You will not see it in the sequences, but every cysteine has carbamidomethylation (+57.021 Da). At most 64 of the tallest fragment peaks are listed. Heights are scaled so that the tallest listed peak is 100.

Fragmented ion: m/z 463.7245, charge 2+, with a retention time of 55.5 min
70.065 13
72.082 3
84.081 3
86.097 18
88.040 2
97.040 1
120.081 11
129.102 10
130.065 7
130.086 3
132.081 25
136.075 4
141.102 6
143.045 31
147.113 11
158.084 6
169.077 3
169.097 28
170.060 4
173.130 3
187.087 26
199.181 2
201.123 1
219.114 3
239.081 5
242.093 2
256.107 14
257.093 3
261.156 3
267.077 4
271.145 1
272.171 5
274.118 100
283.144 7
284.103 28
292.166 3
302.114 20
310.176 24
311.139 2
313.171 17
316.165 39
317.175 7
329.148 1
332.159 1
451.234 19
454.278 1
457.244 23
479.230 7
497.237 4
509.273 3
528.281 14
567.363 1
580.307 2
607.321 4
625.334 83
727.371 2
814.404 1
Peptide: DWPAFYK
Match confidence: 0.99
Other possibilities: none found
Modifications: none | Chemical formula: C47H59N9O11 | Calculated monoisotopic mass: 925.4334 Da | Error: +1.1 ppm | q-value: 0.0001 | Measured neutral mass: 925.434 Da | Residues the ladder does not order: D1-W2
Fragment matches: 274.118 [a2]; 625.334 [y5]; 316.165 [PAF internal]; 169.097 [PA internal]; 284.103 [b2-H2O]; 310.176 [y2]; 457.244 [y3]; 302.114 [b2]; 313.171 [y5++]; 528.281 [y4]; 70.065 [imm P]; 120.081 [imm F]; 147.113 [y1]; 129.102 [y1-H2O]; 479.230 [PAFY internal]; 283.144 [FY-CO internal]; 141.102 [PA-CO internal]; 136.075 [imm Y]; 84.081 [imm K-NH3]; 219.114 [AF internal]; 130.086 [y1-NH3]; 292.166 [y2-H2O]; 88.040 [a1]; 311.139 [FY internal]

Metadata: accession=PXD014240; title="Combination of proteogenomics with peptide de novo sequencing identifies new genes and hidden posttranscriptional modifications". Sampled organism(s): Sordaria macrospora. Recorded for this sample: strain: R19027 (wild type); genotype: wild type; genome: PRJNA391581; material: mycelium; time: 7 days; medium: BMM liquid medium; method: trypsin digestion, pH 8. Protease for the digest: trypsin.